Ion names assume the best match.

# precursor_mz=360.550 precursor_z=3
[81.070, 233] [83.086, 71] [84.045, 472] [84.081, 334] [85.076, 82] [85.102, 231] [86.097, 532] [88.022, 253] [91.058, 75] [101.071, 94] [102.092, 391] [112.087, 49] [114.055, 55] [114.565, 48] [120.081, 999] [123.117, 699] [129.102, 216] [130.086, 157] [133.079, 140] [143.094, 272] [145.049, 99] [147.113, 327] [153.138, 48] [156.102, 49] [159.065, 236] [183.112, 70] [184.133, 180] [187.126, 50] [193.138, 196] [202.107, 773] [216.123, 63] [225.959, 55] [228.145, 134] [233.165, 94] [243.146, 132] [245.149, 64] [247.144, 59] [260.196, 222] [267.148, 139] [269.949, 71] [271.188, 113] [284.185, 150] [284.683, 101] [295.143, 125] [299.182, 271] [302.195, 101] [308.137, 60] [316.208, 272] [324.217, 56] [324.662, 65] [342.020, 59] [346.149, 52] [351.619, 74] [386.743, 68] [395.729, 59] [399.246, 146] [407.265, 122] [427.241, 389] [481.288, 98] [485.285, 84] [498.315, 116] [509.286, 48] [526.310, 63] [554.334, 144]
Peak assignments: 147.113: y1+; 260.196: y2+; 407.265: y3+; 554.334: y4+; 228.145: b2+; 299.182: b3+; 427.241: b4+; 526.310: b5+; 129.102: y1-H2O+; 130.086: y1-NH3+; 509.286: b5-NH3+; 271.188: a3+; 399.246: a4+; 498.315: a5+; 84.045: immonium Q-NH3; 84.081: immonium K-NH3; 86.097: immonium L/I; 101.071: immonium Q; 112.087: immonium R-NH3; 120.081: immonium F
Call: RAAQVFFLK
Match confidence: high
PTMs: none
Elemental formula: C52H82N14O11
Calculated monoisotopic mass: 1078.6287 Da
Explained intensity: 44%
Backbone bonds with an ion: 7 of 8
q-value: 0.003
Source protein: Dual specificity protein phosphatase 1 (DUSP1, P28562)
Protein positions: 114-122
Species: Homo sapiens

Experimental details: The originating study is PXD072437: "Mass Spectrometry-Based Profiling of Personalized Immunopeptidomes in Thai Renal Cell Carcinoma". Organism: Homo sapiens. Conditions of this sample: material: kidney tumour tissue; clinical group: renal cell carcinoma; extract: HLA class I immunopeptides (W6/32 immunoprecipitation); fraction: 5. No digest: the peptides were measured without adding a protease. Recorded on Q Exactive HF.